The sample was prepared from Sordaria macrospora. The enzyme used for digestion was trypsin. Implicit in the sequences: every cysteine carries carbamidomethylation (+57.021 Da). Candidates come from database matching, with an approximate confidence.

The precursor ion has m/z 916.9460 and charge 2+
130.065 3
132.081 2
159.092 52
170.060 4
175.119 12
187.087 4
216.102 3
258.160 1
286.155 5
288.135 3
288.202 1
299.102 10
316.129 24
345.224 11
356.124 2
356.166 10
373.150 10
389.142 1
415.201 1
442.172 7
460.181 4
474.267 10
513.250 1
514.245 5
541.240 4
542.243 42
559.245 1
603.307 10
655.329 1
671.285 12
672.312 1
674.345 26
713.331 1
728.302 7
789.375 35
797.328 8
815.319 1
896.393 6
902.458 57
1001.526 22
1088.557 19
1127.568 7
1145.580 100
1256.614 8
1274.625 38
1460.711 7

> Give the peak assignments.
y_1 175.119, y_2 288.202, y_3 345.224, y_4 474.267, y_5 603.307, y_6 674.345, y_7 789.375, y_8 902.458, y_9 1001.526, y_10 1088.557, y_11 1145.580, y_12 1274.625, y_13 1460.711, y_11-18 1127.568, y_12-18 1256.614, int VW-28 258.160, int VW 286.155, int WE-28 288.135, int WE 316.129, int WEG 373.150, int VWE 415.201, int WEGS 460.181, immonium W 159.092

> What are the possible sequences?
CLVWEGSVLDAEEGIR
Posterior probability: 99%
Other possibilities: none

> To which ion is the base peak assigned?
Peak at m/z 1145.580, assigned y_11: the last 11 residues (GSVLDAEEGIR), charge 1+.

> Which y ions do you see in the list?
y1, y2, y3, y4, y5, y6, y7, y8, y9, y10, y11, y12 and y13.